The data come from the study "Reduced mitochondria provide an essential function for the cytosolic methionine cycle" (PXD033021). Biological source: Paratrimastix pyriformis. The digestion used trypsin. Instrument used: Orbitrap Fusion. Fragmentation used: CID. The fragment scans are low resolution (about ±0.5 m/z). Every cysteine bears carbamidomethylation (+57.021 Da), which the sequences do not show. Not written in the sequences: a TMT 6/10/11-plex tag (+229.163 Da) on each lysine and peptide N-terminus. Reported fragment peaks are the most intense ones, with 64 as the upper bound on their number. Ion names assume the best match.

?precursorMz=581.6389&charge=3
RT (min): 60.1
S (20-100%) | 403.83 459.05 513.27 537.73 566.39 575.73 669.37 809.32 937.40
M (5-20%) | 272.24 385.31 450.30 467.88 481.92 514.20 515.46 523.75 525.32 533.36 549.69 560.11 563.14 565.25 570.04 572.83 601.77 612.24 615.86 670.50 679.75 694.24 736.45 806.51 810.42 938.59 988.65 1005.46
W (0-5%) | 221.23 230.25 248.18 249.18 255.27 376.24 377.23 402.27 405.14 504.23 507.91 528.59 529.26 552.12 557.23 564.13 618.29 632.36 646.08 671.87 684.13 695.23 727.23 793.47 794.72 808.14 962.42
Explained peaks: y2 +PR = 272.24; y3 +L = 385.31; y4 +Q = 513.27; y5 +V = 612.24; y6 +G = 669.37; y7 +H = 806.51; y7(2+) = 403.83; y8(2+) +Q = 467.88; y9(2+) +D = 525.32; b2 +AT = 402.27; b3 +Y = 565.25; b4 +E = 694.24; b5 +D = 809.32; b6 +Q = 937.40; b7(2+) +H = 537.73; b8(2+) +G = 566.39; b9(2+) +V = 615.86; b10(2+) +Q = 679.75; b11(2+) +L = 736.45; parent-H2O(3+) = 575.73; y4+i = 514.20; y6+i = 670.50; b4+i = 695.23; b5+i = 810.42; b6+i = 938.59
ID: ATYEDQHGVQLPR (secure)
Modified residues: only the fixed ones
Calculated monoisotopic mass: 1741.8950 Da
Intensity explained: 63%
Backbone bonds with an ion: 10 of 12
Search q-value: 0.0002
Source protein: CRE-RME-8 protein (PAPYR_609, A0ABQ8UXX0)
Species: Paratrimastix pyriformis
Neutral mass: 1741.895 Da
Order not shown by the fragments: A1-T2, P12-R13